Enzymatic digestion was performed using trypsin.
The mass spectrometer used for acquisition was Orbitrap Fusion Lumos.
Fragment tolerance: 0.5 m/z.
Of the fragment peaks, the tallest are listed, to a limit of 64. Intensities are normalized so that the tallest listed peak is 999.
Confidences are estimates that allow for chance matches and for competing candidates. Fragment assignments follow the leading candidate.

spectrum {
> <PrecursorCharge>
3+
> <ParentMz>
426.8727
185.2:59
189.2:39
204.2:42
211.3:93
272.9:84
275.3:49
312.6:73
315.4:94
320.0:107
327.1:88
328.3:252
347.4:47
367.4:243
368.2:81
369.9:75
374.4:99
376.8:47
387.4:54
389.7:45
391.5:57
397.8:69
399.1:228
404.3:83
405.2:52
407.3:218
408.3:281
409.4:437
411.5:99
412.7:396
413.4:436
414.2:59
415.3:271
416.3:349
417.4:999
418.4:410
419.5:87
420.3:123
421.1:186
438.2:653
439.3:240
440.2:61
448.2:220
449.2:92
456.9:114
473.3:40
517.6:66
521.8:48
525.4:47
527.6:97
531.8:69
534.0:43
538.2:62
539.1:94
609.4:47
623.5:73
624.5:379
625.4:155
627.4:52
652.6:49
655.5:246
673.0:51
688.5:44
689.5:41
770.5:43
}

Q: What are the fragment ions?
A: {"y2 +GK": 204.2, "y3 +Y": 367.4, "y4 +A": 438.2, "y5 +W": 624.5, "y6++ +Q": 376.8, "b4": 413.4, "b6 +NQ": 655.5, "b8++ +WA": 456.9, "a3 or b6++": 328.3, "y3 iso1": 368.2, "b4 iso1": 414.2, "y4 iso1": 439.3, "y5 iso1": 625.4}

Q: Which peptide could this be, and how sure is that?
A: AHFGNQWAYGK
Conf.: 98%